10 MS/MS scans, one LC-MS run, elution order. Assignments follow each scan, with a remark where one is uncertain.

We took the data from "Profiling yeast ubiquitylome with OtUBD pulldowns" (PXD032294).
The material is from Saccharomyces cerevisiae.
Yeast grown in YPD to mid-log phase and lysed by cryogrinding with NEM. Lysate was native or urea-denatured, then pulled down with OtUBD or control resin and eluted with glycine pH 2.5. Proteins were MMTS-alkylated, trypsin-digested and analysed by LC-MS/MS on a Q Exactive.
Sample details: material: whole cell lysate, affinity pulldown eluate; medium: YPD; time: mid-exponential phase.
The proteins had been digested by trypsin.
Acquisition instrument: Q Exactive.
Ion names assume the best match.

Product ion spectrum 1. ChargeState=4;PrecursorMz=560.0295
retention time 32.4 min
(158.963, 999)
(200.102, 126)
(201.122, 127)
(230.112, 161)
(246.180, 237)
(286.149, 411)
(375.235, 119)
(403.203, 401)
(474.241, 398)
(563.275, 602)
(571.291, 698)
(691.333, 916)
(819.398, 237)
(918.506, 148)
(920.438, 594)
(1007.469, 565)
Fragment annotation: 286.149 -> y6++; 403.203 -> y4; 474.241 -> y5; 571.291 -> y6
Best match: RPELAHSHSHAPSTGTPAGGNR
Confidence: 0.60
Not ruled out: none of these (prob. 0.40)

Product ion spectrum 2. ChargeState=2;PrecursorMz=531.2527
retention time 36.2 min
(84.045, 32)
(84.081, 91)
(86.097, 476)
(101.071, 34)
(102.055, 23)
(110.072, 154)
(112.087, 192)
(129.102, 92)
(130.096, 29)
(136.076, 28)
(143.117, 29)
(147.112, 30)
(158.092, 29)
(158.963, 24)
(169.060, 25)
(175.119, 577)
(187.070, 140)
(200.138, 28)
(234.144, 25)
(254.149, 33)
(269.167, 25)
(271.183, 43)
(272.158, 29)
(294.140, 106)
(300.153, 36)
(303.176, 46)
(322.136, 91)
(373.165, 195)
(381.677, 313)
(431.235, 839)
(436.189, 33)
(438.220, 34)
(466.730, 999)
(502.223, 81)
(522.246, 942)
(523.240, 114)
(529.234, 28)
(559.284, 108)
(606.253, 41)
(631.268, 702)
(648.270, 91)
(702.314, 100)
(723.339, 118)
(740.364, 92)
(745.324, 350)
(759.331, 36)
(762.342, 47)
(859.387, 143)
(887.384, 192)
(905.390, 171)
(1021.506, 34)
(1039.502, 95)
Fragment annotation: none
Best match: unassigned

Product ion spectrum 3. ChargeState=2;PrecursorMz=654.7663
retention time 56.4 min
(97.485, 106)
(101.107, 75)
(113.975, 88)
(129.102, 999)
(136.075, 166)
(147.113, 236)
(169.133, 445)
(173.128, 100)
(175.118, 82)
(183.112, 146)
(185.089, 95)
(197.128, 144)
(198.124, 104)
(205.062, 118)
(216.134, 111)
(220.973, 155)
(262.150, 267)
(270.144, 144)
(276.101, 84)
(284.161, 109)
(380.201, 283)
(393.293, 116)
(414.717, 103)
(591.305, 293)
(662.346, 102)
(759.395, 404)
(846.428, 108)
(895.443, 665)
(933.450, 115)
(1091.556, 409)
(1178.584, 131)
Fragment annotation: none
Best match: no confident match

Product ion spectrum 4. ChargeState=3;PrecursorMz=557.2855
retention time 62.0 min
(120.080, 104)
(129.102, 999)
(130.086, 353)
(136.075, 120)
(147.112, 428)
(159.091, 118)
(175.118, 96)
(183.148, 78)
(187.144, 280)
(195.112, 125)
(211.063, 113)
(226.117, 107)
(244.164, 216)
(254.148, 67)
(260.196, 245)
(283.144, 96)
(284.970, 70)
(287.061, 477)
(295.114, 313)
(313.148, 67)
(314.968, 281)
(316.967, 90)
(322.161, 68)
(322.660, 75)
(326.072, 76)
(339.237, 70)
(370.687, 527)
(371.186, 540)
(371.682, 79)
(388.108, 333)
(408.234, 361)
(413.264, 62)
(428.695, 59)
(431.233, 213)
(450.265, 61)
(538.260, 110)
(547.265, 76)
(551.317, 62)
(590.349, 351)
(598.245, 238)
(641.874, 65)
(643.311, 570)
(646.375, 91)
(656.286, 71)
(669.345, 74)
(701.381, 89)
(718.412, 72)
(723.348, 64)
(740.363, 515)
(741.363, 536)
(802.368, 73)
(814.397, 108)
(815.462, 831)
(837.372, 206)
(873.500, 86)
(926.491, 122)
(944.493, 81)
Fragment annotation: none
Best match: no peptide assigned

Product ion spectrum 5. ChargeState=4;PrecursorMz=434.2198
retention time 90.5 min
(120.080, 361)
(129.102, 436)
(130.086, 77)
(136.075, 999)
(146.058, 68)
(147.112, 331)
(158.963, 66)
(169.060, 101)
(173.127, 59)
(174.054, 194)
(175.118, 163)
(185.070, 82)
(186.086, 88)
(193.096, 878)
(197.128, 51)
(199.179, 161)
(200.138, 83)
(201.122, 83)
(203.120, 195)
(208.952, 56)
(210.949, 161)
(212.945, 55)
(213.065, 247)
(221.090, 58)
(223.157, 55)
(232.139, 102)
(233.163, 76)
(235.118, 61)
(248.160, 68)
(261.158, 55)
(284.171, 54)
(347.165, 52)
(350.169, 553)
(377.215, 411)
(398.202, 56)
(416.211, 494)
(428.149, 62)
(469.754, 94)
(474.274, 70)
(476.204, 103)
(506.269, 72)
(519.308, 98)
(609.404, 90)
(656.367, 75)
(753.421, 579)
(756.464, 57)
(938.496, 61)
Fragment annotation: none
Best match: unknown

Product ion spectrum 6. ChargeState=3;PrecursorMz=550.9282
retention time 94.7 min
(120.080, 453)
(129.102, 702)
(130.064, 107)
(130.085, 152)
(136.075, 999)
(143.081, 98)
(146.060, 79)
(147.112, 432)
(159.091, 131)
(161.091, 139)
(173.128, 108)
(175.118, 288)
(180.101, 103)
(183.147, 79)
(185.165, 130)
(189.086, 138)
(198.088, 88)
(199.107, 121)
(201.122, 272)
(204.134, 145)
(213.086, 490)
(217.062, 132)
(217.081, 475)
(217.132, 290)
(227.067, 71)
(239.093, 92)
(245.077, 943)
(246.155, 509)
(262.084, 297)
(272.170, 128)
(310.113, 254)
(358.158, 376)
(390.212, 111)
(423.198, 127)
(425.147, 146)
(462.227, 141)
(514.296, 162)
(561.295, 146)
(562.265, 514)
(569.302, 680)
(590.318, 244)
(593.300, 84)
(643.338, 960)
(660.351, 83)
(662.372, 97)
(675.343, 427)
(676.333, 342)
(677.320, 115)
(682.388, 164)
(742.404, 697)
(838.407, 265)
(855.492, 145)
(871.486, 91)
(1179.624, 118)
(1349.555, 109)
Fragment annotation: none
Best match: none found

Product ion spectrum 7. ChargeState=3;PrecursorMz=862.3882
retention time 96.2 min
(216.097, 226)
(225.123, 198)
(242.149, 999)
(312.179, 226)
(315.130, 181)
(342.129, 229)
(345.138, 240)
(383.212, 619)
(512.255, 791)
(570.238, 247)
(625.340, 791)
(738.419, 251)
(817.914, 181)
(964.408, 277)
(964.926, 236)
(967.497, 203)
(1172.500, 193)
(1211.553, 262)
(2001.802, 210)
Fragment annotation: none
Best match: unassigned

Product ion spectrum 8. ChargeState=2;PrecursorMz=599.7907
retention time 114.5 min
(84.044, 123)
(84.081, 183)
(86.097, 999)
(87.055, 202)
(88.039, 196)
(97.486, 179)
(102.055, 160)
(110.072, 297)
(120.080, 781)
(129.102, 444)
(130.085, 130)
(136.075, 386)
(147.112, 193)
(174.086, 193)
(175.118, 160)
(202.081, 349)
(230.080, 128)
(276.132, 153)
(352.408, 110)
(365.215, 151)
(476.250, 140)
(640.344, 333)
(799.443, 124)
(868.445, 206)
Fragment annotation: 84.044 -> imm(E-H2O); 84.081 -> imm(K-NH3); 86.097 -> imm(L/I); 87.055 -> a1; 88.039 -> imm(D); 102.055 -> imm(E); 120.080 -> imm(F); 129.102 -> y1-H2O; 130.085 -> y1-NH3; 147.112 -> y1; 174.086 -> a2; 202.081 -> b2; 276.132 -> int. FQ; 365.215 -> y3; 476.250 -> y4-NH3; 640.344 -> y5; 868.445 -> y7
Best match: NSEDLFQFAK
Confidence: 0.90
Explained intensity: 78% | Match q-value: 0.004 | Source protein: Exocyst complex component SEC3 (SEC3, P33332)

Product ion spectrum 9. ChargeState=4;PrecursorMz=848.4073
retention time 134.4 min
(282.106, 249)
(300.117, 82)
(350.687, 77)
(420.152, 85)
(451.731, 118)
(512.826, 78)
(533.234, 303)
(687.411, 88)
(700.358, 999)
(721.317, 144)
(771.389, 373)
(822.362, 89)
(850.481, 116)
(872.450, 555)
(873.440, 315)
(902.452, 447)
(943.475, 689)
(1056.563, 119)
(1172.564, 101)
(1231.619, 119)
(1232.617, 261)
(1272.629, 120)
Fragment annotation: none
Best match: unidentified

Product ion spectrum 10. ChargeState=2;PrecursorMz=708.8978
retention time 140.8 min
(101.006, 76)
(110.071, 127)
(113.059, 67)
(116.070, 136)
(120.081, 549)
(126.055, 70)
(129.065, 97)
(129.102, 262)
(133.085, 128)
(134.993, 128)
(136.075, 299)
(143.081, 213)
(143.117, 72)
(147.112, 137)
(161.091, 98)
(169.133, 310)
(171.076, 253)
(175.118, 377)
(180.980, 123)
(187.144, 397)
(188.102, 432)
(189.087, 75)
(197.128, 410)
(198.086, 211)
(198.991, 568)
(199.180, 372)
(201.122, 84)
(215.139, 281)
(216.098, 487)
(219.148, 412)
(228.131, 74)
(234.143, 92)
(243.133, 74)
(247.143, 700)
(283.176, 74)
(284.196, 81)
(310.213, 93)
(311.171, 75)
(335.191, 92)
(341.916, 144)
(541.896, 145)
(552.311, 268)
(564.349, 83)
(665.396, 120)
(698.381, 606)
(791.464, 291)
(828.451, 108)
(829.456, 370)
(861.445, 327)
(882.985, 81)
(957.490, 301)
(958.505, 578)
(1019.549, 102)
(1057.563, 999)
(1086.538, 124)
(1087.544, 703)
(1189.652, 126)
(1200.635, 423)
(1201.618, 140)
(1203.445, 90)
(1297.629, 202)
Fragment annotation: 120.081 -> imm(F); 136.075 -> imm(Y); 175.118 -> y1; 219.148 -> a2; 247.143 -> b2; 310.213 -> int. VIP; 698.381 -> y6; 861.445 -> y7; 1057.563 -> y9
Best match: FVIPVYPSLPER
Confidence: 0.85
Not ruled out: none of these (prob. 0.15)
Explained intensity: 29% | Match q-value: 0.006 | Source protein: Telomere length regulation protein TEL2 (TEL2, P53038)